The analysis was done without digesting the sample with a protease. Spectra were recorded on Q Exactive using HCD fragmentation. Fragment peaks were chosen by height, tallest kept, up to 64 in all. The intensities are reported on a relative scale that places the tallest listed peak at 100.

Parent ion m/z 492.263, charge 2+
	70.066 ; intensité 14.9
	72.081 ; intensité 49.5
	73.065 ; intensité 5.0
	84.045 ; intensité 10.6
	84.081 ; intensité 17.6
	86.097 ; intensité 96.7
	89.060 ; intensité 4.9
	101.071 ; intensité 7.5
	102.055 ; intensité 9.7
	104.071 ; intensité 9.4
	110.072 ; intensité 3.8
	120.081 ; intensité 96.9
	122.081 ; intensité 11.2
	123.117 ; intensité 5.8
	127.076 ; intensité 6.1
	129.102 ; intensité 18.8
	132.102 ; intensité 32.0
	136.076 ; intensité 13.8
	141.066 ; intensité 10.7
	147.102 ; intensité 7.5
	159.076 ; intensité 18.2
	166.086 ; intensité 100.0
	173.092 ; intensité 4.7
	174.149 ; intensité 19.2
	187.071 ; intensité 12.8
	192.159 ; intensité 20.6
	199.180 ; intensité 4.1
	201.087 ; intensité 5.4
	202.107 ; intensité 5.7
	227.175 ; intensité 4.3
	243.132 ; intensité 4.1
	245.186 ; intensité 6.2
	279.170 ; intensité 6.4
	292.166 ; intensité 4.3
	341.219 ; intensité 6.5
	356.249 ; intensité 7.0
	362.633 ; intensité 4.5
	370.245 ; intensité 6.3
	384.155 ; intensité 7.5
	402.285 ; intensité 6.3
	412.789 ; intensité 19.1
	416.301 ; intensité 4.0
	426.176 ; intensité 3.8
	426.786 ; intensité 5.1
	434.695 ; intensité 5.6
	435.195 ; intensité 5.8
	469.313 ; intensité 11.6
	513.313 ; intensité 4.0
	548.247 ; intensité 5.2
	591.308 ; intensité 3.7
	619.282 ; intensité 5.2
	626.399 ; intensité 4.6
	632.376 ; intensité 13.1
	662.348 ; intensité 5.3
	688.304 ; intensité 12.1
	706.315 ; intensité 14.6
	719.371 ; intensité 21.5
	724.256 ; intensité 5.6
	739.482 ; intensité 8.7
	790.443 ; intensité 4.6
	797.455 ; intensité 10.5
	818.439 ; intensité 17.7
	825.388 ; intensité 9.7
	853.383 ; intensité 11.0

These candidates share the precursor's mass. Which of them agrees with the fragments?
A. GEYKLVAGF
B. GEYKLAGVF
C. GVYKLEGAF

Answer: B

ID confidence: almost certain, 98%
Matched peaks: {"V immonium": 72.081, "E-H2O immonium": 84.045, "K-NH3 immonium": 84.081, "L/I immonium": 86.097, "E immonium": 102.055, "F immonium": 120.081, "Y immonium": 136.076, "a2": 159.076, "y1": 166.086, "b2": 187.071, "internal-YK": 292.166, "internal-LAGV": 341.219, "internal-KLAG": 370.245, "b5": 591.308, "b6": 662.348, "b7": 719.371, "a8": 790.443, "y7": 797.455, "b8": 818.439}